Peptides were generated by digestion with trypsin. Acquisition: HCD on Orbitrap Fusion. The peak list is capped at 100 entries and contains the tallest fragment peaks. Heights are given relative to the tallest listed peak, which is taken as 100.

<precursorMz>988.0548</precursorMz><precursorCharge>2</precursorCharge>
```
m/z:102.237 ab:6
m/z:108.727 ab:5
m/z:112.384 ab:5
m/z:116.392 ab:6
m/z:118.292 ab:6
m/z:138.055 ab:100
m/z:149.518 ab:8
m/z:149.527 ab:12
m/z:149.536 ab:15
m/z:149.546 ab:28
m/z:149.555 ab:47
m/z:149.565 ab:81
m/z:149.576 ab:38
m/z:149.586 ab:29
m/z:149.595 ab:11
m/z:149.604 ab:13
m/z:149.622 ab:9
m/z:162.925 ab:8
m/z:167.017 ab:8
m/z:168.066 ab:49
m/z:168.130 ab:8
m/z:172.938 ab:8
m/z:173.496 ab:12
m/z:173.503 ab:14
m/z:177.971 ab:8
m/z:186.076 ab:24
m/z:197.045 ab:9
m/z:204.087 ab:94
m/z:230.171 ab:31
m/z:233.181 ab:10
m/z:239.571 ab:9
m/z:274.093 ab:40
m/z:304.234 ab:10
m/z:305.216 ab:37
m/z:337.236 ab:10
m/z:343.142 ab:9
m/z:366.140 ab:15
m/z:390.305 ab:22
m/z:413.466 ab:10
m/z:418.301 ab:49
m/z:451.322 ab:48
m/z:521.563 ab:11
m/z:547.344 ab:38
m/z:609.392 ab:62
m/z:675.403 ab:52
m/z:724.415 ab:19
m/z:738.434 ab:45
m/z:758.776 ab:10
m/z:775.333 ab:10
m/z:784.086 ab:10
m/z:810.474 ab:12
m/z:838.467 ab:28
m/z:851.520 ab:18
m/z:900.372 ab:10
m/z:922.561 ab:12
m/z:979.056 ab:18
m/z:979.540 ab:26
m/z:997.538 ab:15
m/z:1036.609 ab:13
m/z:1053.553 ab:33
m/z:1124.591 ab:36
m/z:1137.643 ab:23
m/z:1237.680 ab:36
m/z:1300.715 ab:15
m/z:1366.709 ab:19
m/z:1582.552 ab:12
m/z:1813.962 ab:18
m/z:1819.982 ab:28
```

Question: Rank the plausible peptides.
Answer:
  (tmtpro)-LEQYTNAIEGTK(tmtpro): high, 99%

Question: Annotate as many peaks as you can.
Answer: {"609.392": "y3", "675.403": "b3", "418.301": "b1", "451.322": "y1", "738.434": "y4", "547.344": "b2", "305.216": "tag ion", "1124.591": "b7", "1237.680": "b8", "1053.553": "b6", "838.467": "b4", "979.540": "precursor-NH3²⁺", "1137.643": "y8", "390.305": "a1", "979.056": "precursor-H2O²⁺", "851.520": "y5", "1300.715": "y9", "1036.609": "y7", "810.474": "a4", "922.561": "y6"}

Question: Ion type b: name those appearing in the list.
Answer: b1, b2, b3, b4, b6, b7 and b8.

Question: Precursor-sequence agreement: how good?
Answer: The calculated m/z equals 988.0532; accordingly, the error equals +1.6 ppm.

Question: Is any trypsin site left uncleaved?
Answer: There are none.